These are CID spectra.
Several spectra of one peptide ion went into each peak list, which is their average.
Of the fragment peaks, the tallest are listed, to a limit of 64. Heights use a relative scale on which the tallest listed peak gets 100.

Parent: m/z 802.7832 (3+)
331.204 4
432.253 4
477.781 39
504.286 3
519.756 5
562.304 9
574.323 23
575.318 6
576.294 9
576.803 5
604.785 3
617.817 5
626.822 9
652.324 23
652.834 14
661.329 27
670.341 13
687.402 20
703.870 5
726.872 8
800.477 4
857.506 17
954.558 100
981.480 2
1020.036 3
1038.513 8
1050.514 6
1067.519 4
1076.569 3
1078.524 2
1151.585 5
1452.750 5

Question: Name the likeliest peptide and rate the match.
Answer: IAALDRPEDGITSLPGILAATVGR (prob. 99%)

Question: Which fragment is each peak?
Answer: 331.204 y3, 432.253 y4, 477.781 y10^2+, 519.756 b10^2+, 574.323 y6, 575.318 y6 M+1, 576.294 b11^2+, 576.803 b11^2+ M+1, 617.817 b12-H2O^2+, 626.822 b12^2+, 661.329 b13-H2O^2+, 670.341 b13^2+, 687.402 y7, 726.872 b14^2+, 800.477 y8, 857.506 y9, 954.558 y10, 981.480 b9, 1038.513 b10, 1151.585 b11, 1452.750 b14

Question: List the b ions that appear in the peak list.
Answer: b9, b10, b11, b12, b13 and b14.

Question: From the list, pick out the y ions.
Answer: y3, y4, y6, y7, y8, y9 and y10.

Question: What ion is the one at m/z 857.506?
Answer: It is y9 at m/z 857.506: the last 9 residues (GILAATVGR), charge 1+.

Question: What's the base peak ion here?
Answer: The identity of the m/z 954.558 peak is y10: the last 10 residues (PGILAATVGR), charge 1+.